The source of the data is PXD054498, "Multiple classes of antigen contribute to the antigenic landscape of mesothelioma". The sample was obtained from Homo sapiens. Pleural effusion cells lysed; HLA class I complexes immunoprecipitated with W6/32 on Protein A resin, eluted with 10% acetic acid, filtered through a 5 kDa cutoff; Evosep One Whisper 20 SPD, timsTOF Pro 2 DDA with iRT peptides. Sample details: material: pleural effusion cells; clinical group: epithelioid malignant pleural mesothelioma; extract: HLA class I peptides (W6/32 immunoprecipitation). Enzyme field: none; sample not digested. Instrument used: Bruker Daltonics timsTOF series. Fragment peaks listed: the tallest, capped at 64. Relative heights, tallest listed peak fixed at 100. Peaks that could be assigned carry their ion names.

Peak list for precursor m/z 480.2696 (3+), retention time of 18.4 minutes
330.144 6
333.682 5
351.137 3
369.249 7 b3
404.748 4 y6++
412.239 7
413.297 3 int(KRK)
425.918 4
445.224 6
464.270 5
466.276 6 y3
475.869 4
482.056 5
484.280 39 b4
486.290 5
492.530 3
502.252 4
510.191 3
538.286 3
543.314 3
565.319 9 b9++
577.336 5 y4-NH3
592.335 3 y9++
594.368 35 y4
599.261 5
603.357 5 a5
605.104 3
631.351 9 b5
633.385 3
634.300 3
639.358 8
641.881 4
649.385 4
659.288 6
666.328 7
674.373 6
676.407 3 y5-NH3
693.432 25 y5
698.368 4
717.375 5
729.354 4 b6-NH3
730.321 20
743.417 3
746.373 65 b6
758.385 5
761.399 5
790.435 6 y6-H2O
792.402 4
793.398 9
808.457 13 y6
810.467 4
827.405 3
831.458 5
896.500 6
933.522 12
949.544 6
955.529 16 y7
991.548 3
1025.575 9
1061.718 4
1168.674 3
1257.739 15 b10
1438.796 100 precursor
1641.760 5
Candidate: RVLDFDVKRKY
How sure: 99%
Elemental formula: C66H107N19O17
Monoisotopic mass: 1437.8092 Da
Mass error: -15.5 ppm
Intensity explained: 61%
Backbone bonds with an ion: 9 of 10
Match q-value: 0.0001
Taxon: Homo sapiens
Observed mass: 1437.787 Da
Order not shown by the fragments: R1-V2